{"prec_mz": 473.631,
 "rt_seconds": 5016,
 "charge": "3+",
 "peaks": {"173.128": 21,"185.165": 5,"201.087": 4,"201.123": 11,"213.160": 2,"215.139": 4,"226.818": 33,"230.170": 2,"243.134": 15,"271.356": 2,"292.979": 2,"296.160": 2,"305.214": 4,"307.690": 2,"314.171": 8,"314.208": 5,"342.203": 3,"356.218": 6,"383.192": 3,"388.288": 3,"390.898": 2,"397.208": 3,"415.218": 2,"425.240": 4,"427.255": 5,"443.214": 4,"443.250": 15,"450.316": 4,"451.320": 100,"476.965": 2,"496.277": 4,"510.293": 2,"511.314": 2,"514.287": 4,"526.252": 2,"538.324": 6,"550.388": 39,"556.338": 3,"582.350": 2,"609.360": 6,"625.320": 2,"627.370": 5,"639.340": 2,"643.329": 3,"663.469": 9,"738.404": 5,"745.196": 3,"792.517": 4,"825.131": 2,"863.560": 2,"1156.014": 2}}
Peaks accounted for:
451.32 y(1)
550.39 y(2)
663.47 y(3)
792.52 y(4)
863.56 y(5)
201.12 b(2)
314.21 b(3)
443.25 b(4)
556.34 b(5)
627.37 b(6)
425.24 b(4)-18
538.32 b(5)-18
609.36 b(6)-18
738.40 b(7)-18
173.13 a(2)
185.17 internal VL-28
201.09 internal AE
213.16 internal VL
215.14 internal LE-28
243.13 internal LE
296.16 internal EIA-18
314.17 internal EIA
342.20 internal VLE
356.22 internal LEI
427.26 internal LEIA
443.21 internal EIAE
305.21 intact tag
What it could be:
1) TVLEIAELVK[TMTpro] [0.99]
Monoisotopic mass: 1417.8717 Da; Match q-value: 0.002; From protein: Large ribosomal subunit protein bL12 (rplL, Q6MJ06); Location: 16-25; Measured neutral mass: 1417.871 Da

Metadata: Protease: trypsin. Which instrument? Orbitrap Fusion Lumos.